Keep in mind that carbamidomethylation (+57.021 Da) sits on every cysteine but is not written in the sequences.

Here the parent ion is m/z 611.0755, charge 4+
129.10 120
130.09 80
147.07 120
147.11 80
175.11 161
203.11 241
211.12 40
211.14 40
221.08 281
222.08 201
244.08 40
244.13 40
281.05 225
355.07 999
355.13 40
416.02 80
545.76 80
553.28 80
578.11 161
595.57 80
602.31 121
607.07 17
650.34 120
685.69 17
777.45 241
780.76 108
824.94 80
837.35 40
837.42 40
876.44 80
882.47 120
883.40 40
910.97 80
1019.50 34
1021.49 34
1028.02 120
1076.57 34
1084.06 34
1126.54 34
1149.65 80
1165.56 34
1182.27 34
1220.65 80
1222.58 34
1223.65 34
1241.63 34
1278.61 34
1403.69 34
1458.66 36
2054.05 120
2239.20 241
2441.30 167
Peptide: TTGKPHGNVETVAEDKFNQIKK, 0.90
Modified residues: none
Molecular formula: C106H173N31O35
Backbone bonds with an ion: 9 of 21
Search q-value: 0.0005
Order not shown by the fragments: G3-K4, P5-N8, V9-E10, T11-V12, A13-K16, F17-I20
Peaks accounted for: y1 147.11, y6 777.45, y10 1220.65, y14^2 824.94, y18 2054.05, y20 2239.20, y21^3 780.76, b2 203.11, b10 1021.49, b20^2 1084.06, y1-18 129.10, b11-17^2 553.28, b12-18^2 602.31, b14-18 1403.69, a2 175.11

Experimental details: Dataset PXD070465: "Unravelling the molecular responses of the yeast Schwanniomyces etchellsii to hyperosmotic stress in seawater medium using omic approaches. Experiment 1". Sample conditions: organism: Schwanniomyces etchellsii; strain: CECT 11406; material: yeast cells. Enzyme: trypsin. MS/MS acquired on TripleTOF 6600+.